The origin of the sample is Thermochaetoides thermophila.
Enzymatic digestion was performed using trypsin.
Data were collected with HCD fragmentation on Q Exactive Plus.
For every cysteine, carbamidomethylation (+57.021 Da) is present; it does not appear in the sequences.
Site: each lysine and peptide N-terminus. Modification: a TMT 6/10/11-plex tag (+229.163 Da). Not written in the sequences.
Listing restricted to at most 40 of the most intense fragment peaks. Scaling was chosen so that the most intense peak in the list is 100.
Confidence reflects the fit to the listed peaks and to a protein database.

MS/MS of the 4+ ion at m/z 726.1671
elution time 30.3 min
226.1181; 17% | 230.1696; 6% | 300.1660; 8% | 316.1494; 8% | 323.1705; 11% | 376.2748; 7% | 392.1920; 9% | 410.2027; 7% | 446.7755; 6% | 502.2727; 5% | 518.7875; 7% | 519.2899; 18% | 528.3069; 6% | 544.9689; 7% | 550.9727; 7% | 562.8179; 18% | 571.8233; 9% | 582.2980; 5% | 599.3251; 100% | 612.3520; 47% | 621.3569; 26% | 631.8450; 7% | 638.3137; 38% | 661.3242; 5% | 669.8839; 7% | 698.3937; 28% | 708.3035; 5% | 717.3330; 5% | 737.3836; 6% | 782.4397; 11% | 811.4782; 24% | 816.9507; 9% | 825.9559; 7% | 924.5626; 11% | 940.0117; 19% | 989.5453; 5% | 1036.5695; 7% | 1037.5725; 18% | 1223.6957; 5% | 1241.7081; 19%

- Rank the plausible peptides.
  LLPTHTYSVPPQSIDVLLVPGGAAAR
Certainty: firm

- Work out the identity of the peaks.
  226.1181 → internal PQ
230.1696 → tag ion
300.1660 → y7++
316.1494 → internal SID
323.1705 → internal PPQ
410.2027 → internal PPQS
446.7755 → b6++
502.2727 → y6
528.3069 → b7++
562.8179 → b8-H2O++
571.8233 → b8++
582.2980 → y7-NH3
599.3251 → y7
612.3520 → b9-H2O++
621.3569 → b9++
638.3137 → internal PPQSID
669.8839 → b10++
698.3937 → y8
782.4397 → b12++
811.4782 → y9
816.9507 → b13-H2O++
825.9559 → b13++
924.5626 → y10
940.0117 → b15++
989.5453 → b16++
1037.5725 → b17-NH3++
1223.6957 → b9-H2O
1241.7081 → b9

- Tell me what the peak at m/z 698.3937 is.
  m/z 698.3937 corresponds to y8, i.e. the last 8 residues (VPGGAAAR), charge 1+.

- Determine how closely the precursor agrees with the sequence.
  The error is +2.3 ppm relative to the theoretical m/z of 726.1654.